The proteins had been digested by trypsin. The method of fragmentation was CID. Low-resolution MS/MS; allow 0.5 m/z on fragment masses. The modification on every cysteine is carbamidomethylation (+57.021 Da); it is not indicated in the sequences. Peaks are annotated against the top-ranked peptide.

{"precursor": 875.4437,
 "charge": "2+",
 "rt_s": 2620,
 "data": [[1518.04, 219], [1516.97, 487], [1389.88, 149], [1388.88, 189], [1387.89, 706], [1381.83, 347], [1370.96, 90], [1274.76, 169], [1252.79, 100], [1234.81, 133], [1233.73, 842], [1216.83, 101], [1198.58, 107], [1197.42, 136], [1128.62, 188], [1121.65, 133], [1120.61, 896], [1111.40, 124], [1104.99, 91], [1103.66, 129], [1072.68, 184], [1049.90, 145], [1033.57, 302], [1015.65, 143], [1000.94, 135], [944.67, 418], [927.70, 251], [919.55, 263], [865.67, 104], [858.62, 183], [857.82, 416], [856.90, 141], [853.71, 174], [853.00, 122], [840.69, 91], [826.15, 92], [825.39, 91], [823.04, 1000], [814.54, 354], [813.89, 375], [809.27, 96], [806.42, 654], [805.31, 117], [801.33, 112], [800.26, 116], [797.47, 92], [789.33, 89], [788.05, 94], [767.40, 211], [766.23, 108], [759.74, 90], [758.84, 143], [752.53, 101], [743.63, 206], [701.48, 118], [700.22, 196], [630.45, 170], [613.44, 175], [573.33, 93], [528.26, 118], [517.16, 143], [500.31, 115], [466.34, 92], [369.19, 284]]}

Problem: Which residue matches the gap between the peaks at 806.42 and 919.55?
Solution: Taking the difference yields 113.13, in agreement with leucine or isoleucine (L/I), residue mass 113.08.

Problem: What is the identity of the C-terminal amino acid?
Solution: Serine (S).

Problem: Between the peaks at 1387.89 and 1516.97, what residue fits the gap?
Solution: That is a gap of 129.08, so it matches glutamate (E) (residue mass 129.04).

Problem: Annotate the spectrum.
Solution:
806.42 → y7+
919.55 → y8+ +I
1033.57 → y9+ +N
1120.61 → y10+ +S
1233.73 → y11+ +L
752.53 → y14++ +NGV
630.45 → b6+
944.67 → b9+ +SNI
1072.68 → b10+ +K
1274.76 → b12+ +SD
1387.89 → b13+ +I
1516.97 → b14+ +E
823.04 → b15++ +Q
573.33 → y5-H2O+
500.31 → b5-NH3+
613.44 → b6-NH3+
1121.65 → y10+ isotope
1234.81 → y11+ isotope
1388.88 → b13+ isotope
1518.04 → b14+ isotope

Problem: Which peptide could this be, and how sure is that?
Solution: FVNGVLSNIKSDIEQS
Confidence: 0.99

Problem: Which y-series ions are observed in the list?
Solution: y7, y8, y9, y10, y11 and y14.